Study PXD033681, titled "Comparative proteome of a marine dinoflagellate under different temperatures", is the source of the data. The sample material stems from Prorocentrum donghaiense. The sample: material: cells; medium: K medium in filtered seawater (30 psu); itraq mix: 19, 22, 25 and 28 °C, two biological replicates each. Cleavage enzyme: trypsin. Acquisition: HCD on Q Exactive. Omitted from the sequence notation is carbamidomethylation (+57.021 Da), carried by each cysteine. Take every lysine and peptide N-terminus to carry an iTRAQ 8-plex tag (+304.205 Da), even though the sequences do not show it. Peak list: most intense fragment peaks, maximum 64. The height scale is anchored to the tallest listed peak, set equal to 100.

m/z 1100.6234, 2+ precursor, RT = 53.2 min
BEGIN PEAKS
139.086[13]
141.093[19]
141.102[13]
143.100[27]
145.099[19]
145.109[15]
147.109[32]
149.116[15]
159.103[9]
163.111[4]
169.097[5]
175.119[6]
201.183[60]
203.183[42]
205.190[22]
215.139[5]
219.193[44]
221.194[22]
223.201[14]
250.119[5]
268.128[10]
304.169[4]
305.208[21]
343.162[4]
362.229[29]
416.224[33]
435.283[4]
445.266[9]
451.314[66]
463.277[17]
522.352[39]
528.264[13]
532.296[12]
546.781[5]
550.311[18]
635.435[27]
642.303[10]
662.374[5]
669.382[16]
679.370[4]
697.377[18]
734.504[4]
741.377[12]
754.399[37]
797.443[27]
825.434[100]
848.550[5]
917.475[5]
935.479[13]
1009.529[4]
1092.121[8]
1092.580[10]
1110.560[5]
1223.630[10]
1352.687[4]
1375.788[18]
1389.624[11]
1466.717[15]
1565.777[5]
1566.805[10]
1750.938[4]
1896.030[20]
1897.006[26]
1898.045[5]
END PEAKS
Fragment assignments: {"internal-AP-CO": 141.102, "internal-AP": 169.097, "internal-TL": 215.139, "tag ion": 305.208, "b1": 362.229, "a2": 435.283, "b2-H2O": 445.266, "y1": 451.314, "b2": 463.277, "y2": 522.352, "internal-PSTLE": 528.264, "b3-H2O": 532.296, "b3": 550.311, "y3": 635.435, "internal-PSTLEN": 642.303, "a4": 669.382, "b4-H2O": 679.370, "b4": 697.377, "y4": 734.504, "b5": 754.399, "a6": 797.443, "b6": 825.434, "y5": 848.550, "b8": 1009.529, "b9": 1110.560, "b11": 1352.687, "y10": 1375.788, "b12": 1466.717}
Sequence: GTSFGAPSTLENVLAK
Match confidence: very high, 99%
Modified residues: only the fixed ones
Theoretical neutral mass: 2199.2361 Da
Precursor mass error: -1.7 ppm
Explained intensity: 49%
Cleavages seen: 13 of 15
From protein: glutamate-1-semialdehyde 2,1-aminomutase (PCOR1329_LOCUS13405, A0ABN9QQ86)
Observed mass: 2199.232 Da
Order not shown by the fragments: P7-S8, L10-E11